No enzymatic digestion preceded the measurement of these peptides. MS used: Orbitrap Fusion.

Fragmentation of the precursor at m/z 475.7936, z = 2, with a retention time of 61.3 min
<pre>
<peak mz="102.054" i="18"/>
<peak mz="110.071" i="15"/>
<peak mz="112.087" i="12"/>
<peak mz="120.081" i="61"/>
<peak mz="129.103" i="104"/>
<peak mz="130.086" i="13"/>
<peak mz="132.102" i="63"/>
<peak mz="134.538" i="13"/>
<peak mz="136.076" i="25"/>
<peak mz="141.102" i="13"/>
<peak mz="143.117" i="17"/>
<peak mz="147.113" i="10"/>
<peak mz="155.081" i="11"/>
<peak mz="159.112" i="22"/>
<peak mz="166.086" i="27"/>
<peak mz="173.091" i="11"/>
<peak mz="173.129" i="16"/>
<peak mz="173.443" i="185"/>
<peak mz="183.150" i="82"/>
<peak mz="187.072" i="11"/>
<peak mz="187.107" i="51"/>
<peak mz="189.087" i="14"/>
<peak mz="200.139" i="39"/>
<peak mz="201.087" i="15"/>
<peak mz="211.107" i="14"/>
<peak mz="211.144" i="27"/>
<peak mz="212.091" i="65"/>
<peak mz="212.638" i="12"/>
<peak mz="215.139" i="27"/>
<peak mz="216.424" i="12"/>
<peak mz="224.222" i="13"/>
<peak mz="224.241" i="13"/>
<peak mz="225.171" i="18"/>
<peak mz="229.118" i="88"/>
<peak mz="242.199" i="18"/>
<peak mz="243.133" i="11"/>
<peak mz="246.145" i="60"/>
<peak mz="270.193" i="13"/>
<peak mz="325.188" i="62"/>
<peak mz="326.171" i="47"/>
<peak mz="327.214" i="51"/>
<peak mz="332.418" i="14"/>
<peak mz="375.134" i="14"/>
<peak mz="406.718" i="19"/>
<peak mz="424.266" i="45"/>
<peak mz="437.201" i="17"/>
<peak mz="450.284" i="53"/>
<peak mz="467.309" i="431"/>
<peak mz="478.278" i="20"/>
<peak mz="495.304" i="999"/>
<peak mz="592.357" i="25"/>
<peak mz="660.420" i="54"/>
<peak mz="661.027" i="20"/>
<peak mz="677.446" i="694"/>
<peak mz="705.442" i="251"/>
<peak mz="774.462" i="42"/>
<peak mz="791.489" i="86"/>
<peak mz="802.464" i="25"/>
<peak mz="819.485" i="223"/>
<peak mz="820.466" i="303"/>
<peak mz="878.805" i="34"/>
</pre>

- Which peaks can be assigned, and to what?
  495.304  b5+
677.446  a7+
467.309  a5+
705.442  b7+
819.485  b8+
229.118  y2-NH3+
791.489  a8+
132.102  y1+
325.188  internal PLN
246.145  y2+
327.214  b3+
424.266  b4+
592.357  b6+
802.464  b8-NH3+
478.278  b5-NH3+
242.199  a2+
270.193  b2+
112.087  imm(R-NH3)
212.638  b4++

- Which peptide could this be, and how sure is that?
  RLGPAPLNL
How sure: near certain

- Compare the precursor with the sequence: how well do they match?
  The calculated m/z comes out at 475.7927, for an error of +1.8 ppm.